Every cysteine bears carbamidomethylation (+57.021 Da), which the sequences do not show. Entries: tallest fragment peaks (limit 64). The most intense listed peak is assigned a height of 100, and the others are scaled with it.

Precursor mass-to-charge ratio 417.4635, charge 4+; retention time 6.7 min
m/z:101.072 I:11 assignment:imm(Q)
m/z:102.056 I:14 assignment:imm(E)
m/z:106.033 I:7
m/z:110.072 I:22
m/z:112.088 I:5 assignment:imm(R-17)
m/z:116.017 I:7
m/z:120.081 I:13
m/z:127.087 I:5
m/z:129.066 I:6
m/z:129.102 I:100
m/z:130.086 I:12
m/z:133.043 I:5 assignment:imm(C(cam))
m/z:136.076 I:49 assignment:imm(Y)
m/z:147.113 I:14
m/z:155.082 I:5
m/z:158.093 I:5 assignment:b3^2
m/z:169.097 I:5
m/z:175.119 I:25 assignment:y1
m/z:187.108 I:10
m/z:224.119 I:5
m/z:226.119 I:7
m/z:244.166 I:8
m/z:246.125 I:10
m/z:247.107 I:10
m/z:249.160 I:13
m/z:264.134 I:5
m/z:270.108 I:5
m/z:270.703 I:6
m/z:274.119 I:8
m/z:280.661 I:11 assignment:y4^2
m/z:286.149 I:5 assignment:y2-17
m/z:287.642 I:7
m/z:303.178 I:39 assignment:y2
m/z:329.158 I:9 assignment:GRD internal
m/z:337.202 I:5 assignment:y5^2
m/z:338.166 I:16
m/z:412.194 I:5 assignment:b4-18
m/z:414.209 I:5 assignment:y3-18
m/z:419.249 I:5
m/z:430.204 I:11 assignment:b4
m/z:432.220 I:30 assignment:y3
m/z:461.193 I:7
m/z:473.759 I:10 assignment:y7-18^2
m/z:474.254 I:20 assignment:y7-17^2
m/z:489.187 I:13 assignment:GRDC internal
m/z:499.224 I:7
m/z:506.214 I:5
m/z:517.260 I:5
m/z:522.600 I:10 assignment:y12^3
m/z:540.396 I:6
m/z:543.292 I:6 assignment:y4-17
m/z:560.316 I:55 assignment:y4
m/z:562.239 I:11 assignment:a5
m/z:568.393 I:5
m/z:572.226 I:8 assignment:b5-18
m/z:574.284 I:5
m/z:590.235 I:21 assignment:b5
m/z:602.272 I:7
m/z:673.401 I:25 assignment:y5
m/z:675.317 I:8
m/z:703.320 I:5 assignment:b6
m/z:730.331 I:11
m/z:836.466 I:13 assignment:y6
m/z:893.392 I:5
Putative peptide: TGRDCIQYIKEQR [firm]
Modified residues: only the fixed ones
Mass error: -0.5 ppm
Bonds covered: 11 of 12
Precursor neutral mass: 1665.825 Da
Order not fixed by the main ion series: G2-R3

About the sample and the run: Taxon: Homo sapiens. Conditions of this sample: material: peripheral blood mononuclear cells; treatment: inflammatory stimulation; extract: nuclear proteins; method: Q Exactive LC-MS/MS. Enzyme: trypsin. Note that fragmentation was by HCD.